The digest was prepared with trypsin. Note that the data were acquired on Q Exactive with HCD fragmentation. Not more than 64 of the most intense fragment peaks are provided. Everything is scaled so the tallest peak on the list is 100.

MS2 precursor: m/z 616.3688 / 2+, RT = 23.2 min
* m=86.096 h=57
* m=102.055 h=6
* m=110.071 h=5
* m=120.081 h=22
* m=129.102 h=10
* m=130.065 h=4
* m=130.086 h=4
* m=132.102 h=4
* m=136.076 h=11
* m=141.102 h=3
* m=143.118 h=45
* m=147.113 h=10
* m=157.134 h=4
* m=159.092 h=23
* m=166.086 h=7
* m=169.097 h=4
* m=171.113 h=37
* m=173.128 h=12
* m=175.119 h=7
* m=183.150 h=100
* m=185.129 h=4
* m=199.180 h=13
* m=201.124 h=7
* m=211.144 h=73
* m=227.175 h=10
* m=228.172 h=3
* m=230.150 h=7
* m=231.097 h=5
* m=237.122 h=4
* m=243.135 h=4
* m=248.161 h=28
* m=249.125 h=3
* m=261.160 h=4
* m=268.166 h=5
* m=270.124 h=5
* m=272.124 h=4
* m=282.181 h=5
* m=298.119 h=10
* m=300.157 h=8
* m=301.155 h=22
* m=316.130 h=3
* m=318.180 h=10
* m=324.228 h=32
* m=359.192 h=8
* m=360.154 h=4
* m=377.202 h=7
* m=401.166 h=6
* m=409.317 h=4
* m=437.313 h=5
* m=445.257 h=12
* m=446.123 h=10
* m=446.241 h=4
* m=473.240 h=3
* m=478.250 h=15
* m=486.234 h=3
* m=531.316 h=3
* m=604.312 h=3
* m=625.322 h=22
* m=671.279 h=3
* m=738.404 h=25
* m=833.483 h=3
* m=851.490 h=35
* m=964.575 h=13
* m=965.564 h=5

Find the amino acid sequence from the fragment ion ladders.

A neutral mass of 1230.723 Da follows from the precursor at m/z 616.3688 with charge 2+.

y series, C-terminal residue first, counted from water plus a proton (19.018):
y1 147.113: +128.095 = K
y2 248.161: +101.048 = T
y3 377.202: +129.041 = E
y4 478.250: +101.048 = T
y5 625.322: +147.072 = F
y6 738.404: +113.082 = L/I
y7 851.490: +113.086 = L/I
y8 964.575: +113.085 = L/I
End of the y ladder to MH+: 267.16 = a gap of unknown composition

b ions in order from the N-terminus, measured from a proton (1.007):
b2 171.113: +170.106 = possibly A + V, or G + L/I (order not shown)
b3 268.166: +97.053 = P

These steps get as far as <gap 170.106>PLLLFTETK, leaving the gaps open. Each L may be isoleucine.

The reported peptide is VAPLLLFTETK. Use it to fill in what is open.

170.106: VA, 170.106 by calculation
Peptide mass: 1230.722 Da (calculated).

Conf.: confident
Fragment ions: y1 = 147.113, y2 = 248.161, y3 = 377.202, y4 = 478.250, y5 = 625.322, y6 = 738.404, y7 = 851.490, y8 = 964.575, y9(2+) = 531.316, b2 = 171.113, b3 = 268.166, y1-18 = 129.102, y1-17 = 130.086, y2-18 = 230.150, y3-18 = 359.192, y7-18 = 833.483, a2 = 143.118, internal AP-28 = 141.102, internal AP = 169.097, internal PL-28 = 183.150, internal LL-28 = 199.180, internal PL = 211.144, internal LL = 227.175, internal TE = 231.097, internal FT = 249.125, internal LF = 261.160, internal APL = 282.181, internal PLL = 324.228, internal PLLL = 437.313, imm L/I = 86.096, imm E = 102.055, imm F = 120.081